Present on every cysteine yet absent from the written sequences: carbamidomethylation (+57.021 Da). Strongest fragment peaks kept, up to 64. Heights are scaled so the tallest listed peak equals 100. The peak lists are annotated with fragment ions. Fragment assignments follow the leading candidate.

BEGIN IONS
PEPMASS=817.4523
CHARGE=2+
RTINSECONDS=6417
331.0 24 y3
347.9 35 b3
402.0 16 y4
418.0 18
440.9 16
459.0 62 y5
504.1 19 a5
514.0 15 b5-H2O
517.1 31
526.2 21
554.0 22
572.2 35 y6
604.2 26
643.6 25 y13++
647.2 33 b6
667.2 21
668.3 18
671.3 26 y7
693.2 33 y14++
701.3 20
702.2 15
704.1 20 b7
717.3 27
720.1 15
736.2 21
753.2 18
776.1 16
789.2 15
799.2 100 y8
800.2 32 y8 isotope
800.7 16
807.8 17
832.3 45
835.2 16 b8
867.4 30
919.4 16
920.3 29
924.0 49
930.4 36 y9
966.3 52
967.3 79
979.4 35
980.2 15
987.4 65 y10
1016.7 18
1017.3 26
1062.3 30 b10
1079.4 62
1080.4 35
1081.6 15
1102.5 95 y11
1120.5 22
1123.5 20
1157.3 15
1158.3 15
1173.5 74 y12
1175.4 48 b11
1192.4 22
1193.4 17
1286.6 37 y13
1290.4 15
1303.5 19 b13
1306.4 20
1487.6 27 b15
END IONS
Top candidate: TFVLADGMQVLGAALK (prob. 0.99)
PTMs: none
Elemental formula: C74H124N18O21S
Precursor error: -0.5 ppm
Intensity explained: 48%
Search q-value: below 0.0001
Order not shown by the fragments: T1-F2, A14-L15

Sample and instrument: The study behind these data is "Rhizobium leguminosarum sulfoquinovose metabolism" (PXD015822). Sample source (organism): Rhizobium cf. leguminosarum. Recorded for this sample: material: whole cell lysate; treatment: sulfoquinovose. enzyme=trypsin. These are CID spectra acquired on LTQ Orbitrap Elite. Fragments were measured at unit resolution, so match them within 0.5 m/z.